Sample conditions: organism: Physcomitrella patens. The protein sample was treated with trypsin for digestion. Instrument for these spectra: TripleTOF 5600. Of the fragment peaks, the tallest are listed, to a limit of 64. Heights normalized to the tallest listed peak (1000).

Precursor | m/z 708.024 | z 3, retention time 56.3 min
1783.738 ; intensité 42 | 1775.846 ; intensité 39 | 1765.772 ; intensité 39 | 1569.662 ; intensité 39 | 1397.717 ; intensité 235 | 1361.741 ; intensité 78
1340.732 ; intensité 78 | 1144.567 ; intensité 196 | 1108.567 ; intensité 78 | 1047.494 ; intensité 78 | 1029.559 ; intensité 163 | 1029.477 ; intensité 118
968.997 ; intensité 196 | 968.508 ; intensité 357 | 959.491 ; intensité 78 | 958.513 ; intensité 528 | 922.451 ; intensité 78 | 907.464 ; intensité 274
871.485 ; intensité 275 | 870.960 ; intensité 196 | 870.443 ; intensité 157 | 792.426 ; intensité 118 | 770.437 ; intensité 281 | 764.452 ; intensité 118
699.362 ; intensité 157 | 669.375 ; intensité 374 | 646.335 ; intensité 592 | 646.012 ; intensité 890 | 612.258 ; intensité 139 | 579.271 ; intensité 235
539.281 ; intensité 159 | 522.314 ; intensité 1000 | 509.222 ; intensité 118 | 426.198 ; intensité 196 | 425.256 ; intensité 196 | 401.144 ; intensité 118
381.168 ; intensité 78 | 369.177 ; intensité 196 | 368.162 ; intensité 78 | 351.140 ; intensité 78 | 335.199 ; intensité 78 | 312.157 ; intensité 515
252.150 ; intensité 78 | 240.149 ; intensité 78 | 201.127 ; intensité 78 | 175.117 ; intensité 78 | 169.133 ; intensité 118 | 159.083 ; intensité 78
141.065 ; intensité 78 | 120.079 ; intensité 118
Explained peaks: 120.08 is immonium F; 175.12 is y1; 312.16 is PVD internal; 335.20 is y5^2; 369.18 is GPVD internal; 425.26 is y3; 426.20 is PVDN internal; 522.31 is y4; 539.28 is PVDNL internal; 612.26 is b6; 669.38 is y5; 699.36 is y13^2; 770.44 is y6; 870.44 is y16^2; 871.49 is y7; 958.51 is y8; 959.49 is y18-H2O^2; 968.51 is y18^2; 1029.56 is y9; 1144.57 is y10; 1397.72 is y13
Suggested sequence: GEPVDNLGPVDASTTFPIHR (very strong)
Monoisotopic mass: 2121.0491 Da
Bond coverage: 13 of 19
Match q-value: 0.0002
Residues the ladder does not order: G1-E2, P3-V4, D5-N6, G8-V10, I18-H19